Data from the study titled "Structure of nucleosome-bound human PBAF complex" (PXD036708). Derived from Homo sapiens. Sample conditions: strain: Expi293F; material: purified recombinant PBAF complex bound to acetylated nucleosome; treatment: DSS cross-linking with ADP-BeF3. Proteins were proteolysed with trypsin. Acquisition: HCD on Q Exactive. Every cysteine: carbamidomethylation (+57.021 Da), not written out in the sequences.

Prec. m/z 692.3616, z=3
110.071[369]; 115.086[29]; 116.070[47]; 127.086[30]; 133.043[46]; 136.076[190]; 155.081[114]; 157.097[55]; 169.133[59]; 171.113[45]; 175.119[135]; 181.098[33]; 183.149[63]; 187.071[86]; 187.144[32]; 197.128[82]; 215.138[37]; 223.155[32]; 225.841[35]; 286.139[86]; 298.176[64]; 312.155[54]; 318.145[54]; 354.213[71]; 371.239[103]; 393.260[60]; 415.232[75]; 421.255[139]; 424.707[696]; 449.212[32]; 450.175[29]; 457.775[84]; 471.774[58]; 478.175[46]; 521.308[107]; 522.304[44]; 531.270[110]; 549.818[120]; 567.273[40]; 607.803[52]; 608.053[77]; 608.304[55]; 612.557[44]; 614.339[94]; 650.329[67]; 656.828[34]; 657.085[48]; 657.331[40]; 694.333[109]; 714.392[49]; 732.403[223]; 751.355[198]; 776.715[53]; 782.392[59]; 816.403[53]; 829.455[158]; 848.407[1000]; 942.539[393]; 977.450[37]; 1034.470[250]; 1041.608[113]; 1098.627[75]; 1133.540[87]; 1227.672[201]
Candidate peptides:
#1 GLLHPVDPIVGEPGYCPVR - 0.99
PTMs: only the fixed ones | Calculated mass: 2074.0670 Da | Bond coverage: 13 of 18 | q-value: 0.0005 | Specificity: one end was not made by the enzyme | Residues whose order the peaks leave open: G1-L2, L3-H4, P5-D7, P17-V18
Ions assigned: 848.41 = y7, 424.71 = y7++, 942.54 = b9, 110.07 = H immonium, 1034.47 = y9, 732.40 = b7, 1227.67 = b12, 751.36 = y6, 136.08 = Y immonium, 829.46 = b8, 421.26 = b4, 175.12 = y1, 549.82 = b11++, 155.08 = internal PG, 1041.61 = b10, 531.27 = y4, 694.33 = y5, 521.31 = b10++, 371.24 = y3, 614.34 = b12++, 1133.54 = y10, 286.14 = internal VGE, 187.07 = internal GE, 197.13 = internal PV, 1098.63 = b11, 415.23 = b8++, 354.21 = y3-NH3, 393.26 = a4, 169.13 = internal PV-CO, 471.77 = b9++, 157.10 = internal VG, 312.16 = internal PVD, 318.15 = internal PGY, 714.39 = b7-H2O, 133.04 = C(cam) immonium, 478.18 = internal PGYC, 171.11 = b2, 567.27 = y10++, 977.45 = y8, 449.21 = internal HPVD, 127.09 = internal PG-CO